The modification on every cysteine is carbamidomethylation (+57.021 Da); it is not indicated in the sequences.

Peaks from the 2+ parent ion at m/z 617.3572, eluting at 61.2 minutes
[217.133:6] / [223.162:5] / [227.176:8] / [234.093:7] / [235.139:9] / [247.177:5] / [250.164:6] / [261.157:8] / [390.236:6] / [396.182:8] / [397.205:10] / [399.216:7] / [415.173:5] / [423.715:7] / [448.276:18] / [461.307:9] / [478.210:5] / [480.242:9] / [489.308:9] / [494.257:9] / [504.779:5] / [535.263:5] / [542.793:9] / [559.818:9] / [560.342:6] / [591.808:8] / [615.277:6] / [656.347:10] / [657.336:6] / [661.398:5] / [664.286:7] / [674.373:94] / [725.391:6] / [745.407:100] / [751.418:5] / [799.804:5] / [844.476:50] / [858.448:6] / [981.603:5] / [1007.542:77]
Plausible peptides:
* LLYVAPESLTK - 0.99
Mass error: -1.5 ppm | Explained intensity: 66% | Bond coverage: 5 of 10 | Precursor neutral mass: 1232.700 Da
Fragment assignments:
448.276  y4+
674.373  y6+ +PE
745.407  y7+ +A
844.476  y8+ +V
1007.542  y9+ +Y
227.176  b2+ +LL
390.236  b3+ +Y
489.308  b4+ +V
560.342  b5+ +A
657.336  y6-NH3+
397.205  int. VAPE

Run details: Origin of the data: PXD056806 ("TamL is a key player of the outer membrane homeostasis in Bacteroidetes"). The sample is from Flavobacterium johnsoniae. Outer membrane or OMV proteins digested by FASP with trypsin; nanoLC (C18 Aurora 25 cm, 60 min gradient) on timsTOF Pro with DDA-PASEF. Proteins were cut into peptides with trypsin. The spectra were recorded on timsTOF Pro.